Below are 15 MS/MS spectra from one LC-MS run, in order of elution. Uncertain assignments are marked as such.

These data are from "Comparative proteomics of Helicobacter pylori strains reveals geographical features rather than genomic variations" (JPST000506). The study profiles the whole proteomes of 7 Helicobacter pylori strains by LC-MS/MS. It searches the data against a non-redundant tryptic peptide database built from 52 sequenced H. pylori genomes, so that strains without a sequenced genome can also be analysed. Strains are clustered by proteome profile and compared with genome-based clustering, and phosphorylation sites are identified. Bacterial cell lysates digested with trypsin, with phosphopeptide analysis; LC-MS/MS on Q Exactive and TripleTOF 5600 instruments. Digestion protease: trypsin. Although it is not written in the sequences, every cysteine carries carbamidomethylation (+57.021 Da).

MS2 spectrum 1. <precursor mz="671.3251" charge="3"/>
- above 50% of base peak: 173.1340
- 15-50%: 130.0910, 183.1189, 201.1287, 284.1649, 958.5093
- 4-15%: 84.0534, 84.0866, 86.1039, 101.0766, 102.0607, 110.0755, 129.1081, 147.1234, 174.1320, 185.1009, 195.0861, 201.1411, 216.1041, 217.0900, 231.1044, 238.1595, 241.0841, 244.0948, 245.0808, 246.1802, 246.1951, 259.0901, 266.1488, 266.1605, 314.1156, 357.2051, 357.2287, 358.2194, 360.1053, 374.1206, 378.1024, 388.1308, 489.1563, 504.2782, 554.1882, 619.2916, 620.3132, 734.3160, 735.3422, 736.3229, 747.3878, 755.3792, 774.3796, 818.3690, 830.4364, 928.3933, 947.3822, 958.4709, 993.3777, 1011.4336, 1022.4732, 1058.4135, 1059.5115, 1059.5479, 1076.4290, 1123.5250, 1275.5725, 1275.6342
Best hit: VTTVGSQDTTGAM[Oxidation]TRDEVK
Estimated confidence: toss-up, 60%
Competing matches: other, toss-up, 40%
Fragment assignments: y(2) (246.1802), b(3)-H2O (284.1649), y(6) (747.3878), y(7)-CH4SO (830.4364), y(9) (1022.4732), y(10)-CH4SO (1059.5479), y(10) (1123.5250)

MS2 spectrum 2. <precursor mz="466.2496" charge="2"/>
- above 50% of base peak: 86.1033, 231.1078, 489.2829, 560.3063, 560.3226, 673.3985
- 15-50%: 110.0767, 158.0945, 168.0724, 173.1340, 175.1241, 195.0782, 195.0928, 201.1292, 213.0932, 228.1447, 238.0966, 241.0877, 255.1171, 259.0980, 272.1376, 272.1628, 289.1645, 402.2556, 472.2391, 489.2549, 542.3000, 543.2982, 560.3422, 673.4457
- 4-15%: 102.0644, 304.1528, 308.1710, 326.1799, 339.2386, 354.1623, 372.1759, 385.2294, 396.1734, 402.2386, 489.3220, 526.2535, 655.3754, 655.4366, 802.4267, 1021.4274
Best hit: EEIASINR
Estimated confidence: near certain, 99%
PTMs: none | Calculated monoisotopic mass: 930.4771 Da | Precursor error: +8.1 ppm | Source protein: Bifunctional DNA-directed RNA polymerase subunit beta-beta' (rpoBC, O25806)
Fragment assignments: y(1)-NH3 (158.0945), y(2)-NH3 (272.1376), IAS internal (272.1628), y(2) (289.1645), b(3)-H2O (354.1623), b(3) (372.1759), y(3) (402.2386), y(4) (489.2829), y(5)-H2O (542.3000), y(5)-NH3 (543.2982), y(5) (560.3226), y(6) (673.3985), y(7) (802.4267)

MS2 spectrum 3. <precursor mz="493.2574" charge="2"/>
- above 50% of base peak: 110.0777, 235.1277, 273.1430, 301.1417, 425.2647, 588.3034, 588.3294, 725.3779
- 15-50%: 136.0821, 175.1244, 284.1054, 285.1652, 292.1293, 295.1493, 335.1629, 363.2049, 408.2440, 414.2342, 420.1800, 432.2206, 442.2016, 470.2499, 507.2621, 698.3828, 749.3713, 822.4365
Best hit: YPHYHLR
Estimated confidence: near certain, 98%
PTMs: none | Calculated monoisotopic mass: 984.4930 Da | Precursor error: +7.4 ppm | Source protein: Flagellar assembly factor FliW 2 (fliW2, O25929)
Fragment assignments: y(3) (425.2647), y(4) (588.3294), y(5) (725.3779), y(6) (822.4365)

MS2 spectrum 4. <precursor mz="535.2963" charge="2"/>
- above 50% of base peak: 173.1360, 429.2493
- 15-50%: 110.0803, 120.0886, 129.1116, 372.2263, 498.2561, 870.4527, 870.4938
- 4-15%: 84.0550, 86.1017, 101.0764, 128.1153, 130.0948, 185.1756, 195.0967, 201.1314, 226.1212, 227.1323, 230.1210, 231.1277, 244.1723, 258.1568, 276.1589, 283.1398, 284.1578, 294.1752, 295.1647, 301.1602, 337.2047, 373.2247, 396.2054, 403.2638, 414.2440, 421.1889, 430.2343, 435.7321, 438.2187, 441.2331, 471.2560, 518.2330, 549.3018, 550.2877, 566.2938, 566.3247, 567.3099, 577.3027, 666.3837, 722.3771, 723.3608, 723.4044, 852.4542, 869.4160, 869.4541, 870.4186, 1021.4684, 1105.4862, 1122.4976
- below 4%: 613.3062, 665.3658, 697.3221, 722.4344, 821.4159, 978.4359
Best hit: TVFGVHGPQK
Estimated confidence: very likely, 90%
PTMs: none | Calculated monoisotopic mass: 1068.5716 Da | Precursor error: +6.0 ppm
Fragment assignments: y(3) (372.2263), y(4) (429.2493), y(5) (566.2938), y(6) (665.3658), y(7) (722.3771), y(8) (869.4541)

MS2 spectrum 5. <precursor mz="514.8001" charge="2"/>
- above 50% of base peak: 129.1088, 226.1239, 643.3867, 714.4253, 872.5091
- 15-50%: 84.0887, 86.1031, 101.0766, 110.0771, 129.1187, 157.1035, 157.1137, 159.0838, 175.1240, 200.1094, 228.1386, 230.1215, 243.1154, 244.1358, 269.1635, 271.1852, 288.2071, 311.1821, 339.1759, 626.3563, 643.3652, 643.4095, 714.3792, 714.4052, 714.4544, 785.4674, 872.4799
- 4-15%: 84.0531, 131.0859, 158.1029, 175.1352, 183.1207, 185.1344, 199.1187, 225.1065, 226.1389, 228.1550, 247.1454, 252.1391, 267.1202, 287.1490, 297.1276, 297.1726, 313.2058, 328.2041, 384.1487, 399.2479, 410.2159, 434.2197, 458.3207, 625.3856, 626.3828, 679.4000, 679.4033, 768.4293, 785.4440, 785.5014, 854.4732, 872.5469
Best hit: GVSAAQGGIIR
Estimated confidence: near certain, 99%
PTMs: none | Calculated monoisotopic mass: 1027.5774 Da | Precursor error: +8.0 ppm | Source protein: Uridylate kinase (pyrH, P56106)
Fragment assignments: y(2) (288.2071), y(6)-NH3 (626.3563), y(6) (643.3867), y(7) (714.4253), y(8)-NH3 (768.4293), y(8) (785.4674), b(10) (854.4732), y(9) (872.5091)

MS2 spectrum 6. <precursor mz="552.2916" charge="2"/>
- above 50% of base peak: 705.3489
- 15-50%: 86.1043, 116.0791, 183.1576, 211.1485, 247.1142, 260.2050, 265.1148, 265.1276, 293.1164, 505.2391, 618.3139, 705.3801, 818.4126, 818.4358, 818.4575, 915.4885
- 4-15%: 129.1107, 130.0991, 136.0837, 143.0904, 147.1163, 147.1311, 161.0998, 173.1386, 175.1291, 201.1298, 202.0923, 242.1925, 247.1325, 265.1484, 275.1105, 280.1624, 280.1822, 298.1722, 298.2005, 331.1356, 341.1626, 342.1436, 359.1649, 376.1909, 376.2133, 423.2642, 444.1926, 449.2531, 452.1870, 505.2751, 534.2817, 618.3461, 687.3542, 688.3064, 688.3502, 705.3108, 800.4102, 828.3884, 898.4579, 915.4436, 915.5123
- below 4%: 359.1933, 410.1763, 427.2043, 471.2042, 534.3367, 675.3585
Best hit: STPLSIENSR
Estimated confidence: near certain, 99%
PTMs: none | Calculated monoisotopic mass: 1102.5619 Da | Precursor error: +6.2 ppm
Fragment assignments: y(3)-NH3 (359.1649), y(3) (376.1909), y(4) (505.2391), y(5) (618.3139), y(6)-H2O (687.3542), y(6) (705.3489), y(7)-H2O (800.4102), y(7) (818.4358), y(8)-NH3 (898.4579), y(8) (915.4885)

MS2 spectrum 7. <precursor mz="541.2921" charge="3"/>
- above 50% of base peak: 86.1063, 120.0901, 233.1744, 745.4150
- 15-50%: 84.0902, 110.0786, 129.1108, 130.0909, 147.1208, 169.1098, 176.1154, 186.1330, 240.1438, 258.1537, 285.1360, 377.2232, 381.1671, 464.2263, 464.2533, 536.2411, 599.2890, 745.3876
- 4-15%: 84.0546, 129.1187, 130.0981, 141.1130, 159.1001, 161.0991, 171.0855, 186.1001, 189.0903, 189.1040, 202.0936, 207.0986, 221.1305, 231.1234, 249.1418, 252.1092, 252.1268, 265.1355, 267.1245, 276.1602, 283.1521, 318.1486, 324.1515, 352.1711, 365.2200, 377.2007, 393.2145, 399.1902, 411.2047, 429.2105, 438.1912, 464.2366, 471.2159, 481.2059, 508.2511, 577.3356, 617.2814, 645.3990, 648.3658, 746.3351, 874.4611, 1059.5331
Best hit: IFTSNGKEPAISTEK
Estimated confidence: very likely, 90%
PTMs: none | Calculated monoisotopic mass: 1620.8359 Da | Precursor error: +11.4 ppm
Fragment assignments: y(3)++ (189.1040), y(2) (276.1602), y(3) (377.2007), y(8)-NH3++ (429.2105), y(4) (464.2366), y(6) (648.3658), y(7) (745.4150), y(8) (874.4611)

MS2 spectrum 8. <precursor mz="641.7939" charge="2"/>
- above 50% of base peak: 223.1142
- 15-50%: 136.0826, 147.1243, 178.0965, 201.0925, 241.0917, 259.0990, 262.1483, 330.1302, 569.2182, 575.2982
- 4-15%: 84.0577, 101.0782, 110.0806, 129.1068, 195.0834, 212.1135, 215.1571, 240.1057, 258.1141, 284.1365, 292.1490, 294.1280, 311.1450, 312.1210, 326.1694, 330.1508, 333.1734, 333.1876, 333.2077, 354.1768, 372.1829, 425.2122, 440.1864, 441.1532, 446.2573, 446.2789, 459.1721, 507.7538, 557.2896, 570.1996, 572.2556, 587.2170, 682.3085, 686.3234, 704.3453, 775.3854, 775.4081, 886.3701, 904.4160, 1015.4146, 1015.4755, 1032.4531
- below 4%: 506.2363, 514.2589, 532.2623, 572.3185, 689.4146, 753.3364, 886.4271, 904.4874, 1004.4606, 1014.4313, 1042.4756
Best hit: SYQEAEEIADK
Estimated confidence: very likely, 90%
PTMs: none | Calculated monoisotopic mass: 1281.5725 Da | Precursor error: +0.6 ppm
Fragment assignments: y(3) (333.1734), y(4) (446.2573), y(5)-H2O (557.2896), y(5) (575.2982), y(6)-H2O (686.3234), y(6) (704.3453), y(7) (775.3854), y(8) (904.4160)

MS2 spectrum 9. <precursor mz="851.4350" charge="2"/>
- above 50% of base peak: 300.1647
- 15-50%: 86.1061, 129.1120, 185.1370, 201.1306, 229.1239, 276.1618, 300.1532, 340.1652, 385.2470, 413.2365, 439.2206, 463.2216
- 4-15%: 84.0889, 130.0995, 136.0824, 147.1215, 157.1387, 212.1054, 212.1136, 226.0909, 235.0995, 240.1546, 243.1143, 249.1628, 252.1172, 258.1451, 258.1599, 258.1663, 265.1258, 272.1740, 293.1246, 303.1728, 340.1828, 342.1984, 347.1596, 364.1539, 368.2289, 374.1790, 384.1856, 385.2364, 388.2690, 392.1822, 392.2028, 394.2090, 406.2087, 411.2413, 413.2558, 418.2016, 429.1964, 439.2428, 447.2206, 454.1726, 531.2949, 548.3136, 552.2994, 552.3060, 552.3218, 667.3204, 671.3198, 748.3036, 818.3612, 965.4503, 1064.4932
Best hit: AKPNQVVFFSHNDAK
Estimated confidence: very likely, 90%
PTMs: none | Calculated monoisotopic mass: 1700.8635 Da | Precursor error: -4.7 ppm
Fragment assignments: b(4)-NH3 (394.2090), b(4) (411.2413), y(4) (447.2206), y(6) (671.3198), y(8) (965.4503)

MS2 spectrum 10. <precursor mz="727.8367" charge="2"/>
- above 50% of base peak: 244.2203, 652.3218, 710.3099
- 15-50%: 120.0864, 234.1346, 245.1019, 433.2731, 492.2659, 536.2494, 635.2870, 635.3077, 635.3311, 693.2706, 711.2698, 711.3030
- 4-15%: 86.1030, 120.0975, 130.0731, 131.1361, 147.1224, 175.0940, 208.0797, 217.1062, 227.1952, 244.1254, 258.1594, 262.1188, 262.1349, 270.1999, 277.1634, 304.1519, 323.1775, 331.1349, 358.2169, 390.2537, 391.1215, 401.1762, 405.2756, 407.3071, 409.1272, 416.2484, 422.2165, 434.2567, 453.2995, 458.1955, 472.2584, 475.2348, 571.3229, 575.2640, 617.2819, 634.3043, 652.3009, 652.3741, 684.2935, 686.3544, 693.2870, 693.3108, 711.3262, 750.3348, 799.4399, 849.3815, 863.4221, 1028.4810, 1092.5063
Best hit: NFTGGDLDVNM[Oxidation]QK
Estimated confidence: very likely, 90%
PTMs: oxidation on M11 | Calculated monoisotopic mass: 1453.6507 Da | Precursor error: +5.6 ppm
Fragment assignments: b(2) (262.1188), y(4) (536.2494), y(5) (635.3077), y(6) (750.3348), y(7) (863.4221), y(10) (1092.5063)

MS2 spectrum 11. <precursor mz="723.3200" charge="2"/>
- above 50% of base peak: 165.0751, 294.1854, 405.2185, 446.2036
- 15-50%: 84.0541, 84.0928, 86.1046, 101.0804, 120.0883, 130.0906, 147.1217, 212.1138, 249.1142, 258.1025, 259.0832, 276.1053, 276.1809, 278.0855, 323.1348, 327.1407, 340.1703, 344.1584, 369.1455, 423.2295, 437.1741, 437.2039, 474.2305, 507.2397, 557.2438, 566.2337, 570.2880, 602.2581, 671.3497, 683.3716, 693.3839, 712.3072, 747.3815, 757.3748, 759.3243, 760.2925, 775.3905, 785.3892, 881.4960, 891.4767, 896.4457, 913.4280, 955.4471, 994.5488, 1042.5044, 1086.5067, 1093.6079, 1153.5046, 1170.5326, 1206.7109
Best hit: M[Oxidation]QQEQNTFEFK
Estimated confidence: near certain, 99%
PTMs: oxidation on M1 | Calculated monoisotopic mass: 1444.6293 Da | Precursor error: -2.6 ppm
Fragment assignments: b(2)-NH3 (259.0832), b(2) (276.1053), y(2) (294.1854), QNT internal (344.1584), y(3)-H2O (405.2185), y(3) (423.2295), y(4) (570.2880), y(5) (671.3497), y(6) (785.3892), y(7) (913.4280), y(8) (1042.5044), y(9)-NH3 (1153.5046), y(9) (1170.5326)

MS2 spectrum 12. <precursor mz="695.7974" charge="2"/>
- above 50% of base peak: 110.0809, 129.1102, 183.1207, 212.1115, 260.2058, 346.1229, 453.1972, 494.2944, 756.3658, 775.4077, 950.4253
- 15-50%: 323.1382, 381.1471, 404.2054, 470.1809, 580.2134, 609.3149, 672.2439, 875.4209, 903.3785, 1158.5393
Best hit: ETQEM[Oxidation]M[Oxidation]DFSIK
Estimated confidence: very likely, 90%
PTMs: oxidation on M5 and oxidation on M6 | Calculated monoisotopic mass: 1389.5792 Da | Precursor error: +0.7 ppm
Fragment assignments: b(4)-H2O (470.1809), y(4) (494.2944), y(5) (609.3149), y(6) (756.3658), y(7) (903.3785)

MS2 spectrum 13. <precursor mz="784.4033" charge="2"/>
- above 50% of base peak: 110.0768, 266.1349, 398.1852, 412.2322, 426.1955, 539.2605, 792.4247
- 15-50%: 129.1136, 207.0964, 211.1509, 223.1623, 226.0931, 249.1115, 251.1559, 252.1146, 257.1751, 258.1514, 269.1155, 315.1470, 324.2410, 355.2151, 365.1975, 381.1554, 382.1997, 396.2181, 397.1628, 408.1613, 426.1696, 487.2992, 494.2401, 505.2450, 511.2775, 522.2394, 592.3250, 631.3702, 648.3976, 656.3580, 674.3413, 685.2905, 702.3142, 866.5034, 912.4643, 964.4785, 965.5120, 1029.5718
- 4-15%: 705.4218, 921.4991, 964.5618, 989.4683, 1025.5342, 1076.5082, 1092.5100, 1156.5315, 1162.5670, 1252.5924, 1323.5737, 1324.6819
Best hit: SSNHLYPILMHQK
Estimated confidence: near certain, 99%
PTMs: none | Calculated monoisotopic mass: 1566.7977 Da | Precursor error: -3.6 ppm | Source protein: UDP-4-amino-4,6-dideoxy-N-acetyl-beta-L-altrosamine transaminase (pseC, O25130)
Fragment assignments: NHL internal (365.1975), b(4)-H2O (408.1613), y(3) (412.2322), b(4) (426.1696), b(5)-NH3 (522.2394), b(5) (539.2605), y(5) (656.3580), b(6)-NH3 (685.2905), b(6) (702.3142), y(7) (866.5034), b(8) (912.4643), b(9) (1025.5342), y(8) (1029.5718)

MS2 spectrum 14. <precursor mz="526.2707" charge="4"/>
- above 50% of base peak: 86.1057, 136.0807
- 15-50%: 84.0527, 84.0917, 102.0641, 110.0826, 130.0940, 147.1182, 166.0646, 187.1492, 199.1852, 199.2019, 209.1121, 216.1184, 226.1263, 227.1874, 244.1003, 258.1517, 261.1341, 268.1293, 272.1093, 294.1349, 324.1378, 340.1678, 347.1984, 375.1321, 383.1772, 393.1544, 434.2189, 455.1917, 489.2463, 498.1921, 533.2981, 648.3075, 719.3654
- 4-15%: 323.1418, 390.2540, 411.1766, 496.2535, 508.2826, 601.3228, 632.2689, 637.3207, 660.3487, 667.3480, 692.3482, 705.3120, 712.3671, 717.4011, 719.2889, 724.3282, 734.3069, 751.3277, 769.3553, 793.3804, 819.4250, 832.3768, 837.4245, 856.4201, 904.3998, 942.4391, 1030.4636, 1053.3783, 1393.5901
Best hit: IIYPQNETISSHADVSAEK
Estimated confidence: very likely, 85%
Competing matches: other, long shot, 15%
PTMs: none | Calculated monoisotopic mass: 2101.0328 Da | Precursor error: +9.9 ppm
Fragment assignments: y(3) (347.1984), y(4) (434.2189), y(5) (533.2981), y(6) (648.3075), b(12)++ (692.3482), b(6)-NH3 (712.3671), y(7) (719.3654), y(8) (856.4201), b(8)-NH3 (942.4391), y(10) (1030.4636)

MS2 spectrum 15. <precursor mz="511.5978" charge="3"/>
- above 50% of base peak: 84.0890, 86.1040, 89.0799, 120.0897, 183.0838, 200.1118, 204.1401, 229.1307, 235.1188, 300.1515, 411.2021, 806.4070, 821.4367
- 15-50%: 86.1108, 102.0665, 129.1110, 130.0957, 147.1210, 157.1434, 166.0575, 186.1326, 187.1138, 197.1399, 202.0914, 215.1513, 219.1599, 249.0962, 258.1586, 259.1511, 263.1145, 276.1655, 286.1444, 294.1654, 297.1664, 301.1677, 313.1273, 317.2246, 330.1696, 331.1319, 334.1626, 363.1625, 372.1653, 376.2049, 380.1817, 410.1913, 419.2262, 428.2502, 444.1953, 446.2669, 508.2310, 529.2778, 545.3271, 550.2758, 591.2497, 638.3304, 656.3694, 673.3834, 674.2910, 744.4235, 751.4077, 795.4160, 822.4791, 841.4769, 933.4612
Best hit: NSEIM[Oxidation]TPAQVELGK
Estimated confidence: very likely, 90%
PTMs: oxidation on M5 | Calculated monoisotopic mass: 1531.7552 Da | Precursor error: +10.7 ppm
Fragment assignments: y(3) (317.2246), y(4)-H2O (428.2502), y(4) (446.2669), y(5) (545.3271), b(5) (591.2497), y(6)-NH3 (656.3694), y(6) (673.3834), b(6)-H2O (674.2910), y(7) (744.4235), y(8) (841.4769)